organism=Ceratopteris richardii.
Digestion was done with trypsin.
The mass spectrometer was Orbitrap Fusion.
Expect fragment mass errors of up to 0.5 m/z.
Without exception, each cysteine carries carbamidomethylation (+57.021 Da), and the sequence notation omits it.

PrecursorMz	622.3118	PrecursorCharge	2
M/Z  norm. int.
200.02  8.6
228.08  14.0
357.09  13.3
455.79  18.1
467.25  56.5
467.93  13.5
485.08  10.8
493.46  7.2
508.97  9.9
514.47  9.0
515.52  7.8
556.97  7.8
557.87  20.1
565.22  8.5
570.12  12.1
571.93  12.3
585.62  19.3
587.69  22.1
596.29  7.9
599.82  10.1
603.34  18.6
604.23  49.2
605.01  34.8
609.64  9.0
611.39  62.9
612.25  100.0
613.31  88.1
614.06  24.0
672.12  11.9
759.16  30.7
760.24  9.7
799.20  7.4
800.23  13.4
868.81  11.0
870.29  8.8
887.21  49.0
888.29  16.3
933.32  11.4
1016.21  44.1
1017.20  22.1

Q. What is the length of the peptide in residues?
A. Peptide length = 11 residues.

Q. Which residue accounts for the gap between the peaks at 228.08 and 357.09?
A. The spacing comes out at 129.01. That corresponds to glutamate (E), residue mass 129.04.

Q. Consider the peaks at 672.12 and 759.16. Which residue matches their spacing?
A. The interval measures 87.04 and matches serine (S), residue mass 87.03.

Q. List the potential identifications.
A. NLEQSPDEIAK (0.99)

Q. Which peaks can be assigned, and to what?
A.
672.12	y6
759.16	y7 +S
887.21	y8 +Q
1016.21	y9 +E
565.22	y10++ +L
228.08	b2 +NL
357.09	b3 +E
485.08	b4 +Q
571.93	b5 +S
556.97	y5-H2O
870.29	y8-NH3
467.93	b4-NH3
200.02	a2 or y2-H2O
760.24	y7 13C
888.29	y8 13C
1017.20	y9 13C

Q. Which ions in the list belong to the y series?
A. y6, y7, y8, y9 and y10.

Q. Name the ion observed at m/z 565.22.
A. The peak at m/z 565.22 is the ion y10++, which here means the last 10 residues (LEQSPDEIAK), charge 2+.

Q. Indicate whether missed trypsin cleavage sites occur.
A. There are none.